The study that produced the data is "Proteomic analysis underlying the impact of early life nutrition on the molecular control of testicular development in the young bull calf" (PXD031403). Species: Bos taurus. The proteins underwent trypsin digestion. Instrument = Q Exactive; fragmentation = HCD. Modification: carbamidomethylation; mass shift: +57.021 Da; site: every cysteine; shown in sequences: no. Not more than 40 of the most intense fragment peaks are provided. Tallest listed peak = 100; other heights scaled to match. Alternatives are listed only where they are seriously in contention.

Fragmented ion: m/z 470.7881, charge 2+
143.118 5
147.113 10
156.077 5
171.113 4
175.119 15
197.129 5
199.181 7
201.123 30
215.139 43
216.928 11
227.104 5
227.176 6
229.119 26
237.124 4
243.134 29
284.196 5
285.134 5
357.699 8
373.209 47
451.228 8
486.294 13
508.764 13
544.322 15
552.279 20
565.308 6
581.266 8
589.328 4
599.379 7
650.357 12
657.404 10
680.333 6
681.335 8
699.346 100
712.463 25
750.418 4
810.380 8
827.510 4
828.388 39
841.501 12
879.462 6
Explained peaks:
147.113  y1 +K
373.209  y3 +PE
486.294  y4 +L
599.379  y5 +L
712.463  y6 +L
841.501  y7 +E
229.119  b2 +VE
201.123  a2
Hits:
1) VELLLPEK 99%
Chemical formula: C44H77N9O13
Precursor error: -2.6 ppm
Explained intensity: 28%
Protein's organism: Bos taurus
Neutral mass: 939.562 Da
Order taken from the database: P6-E7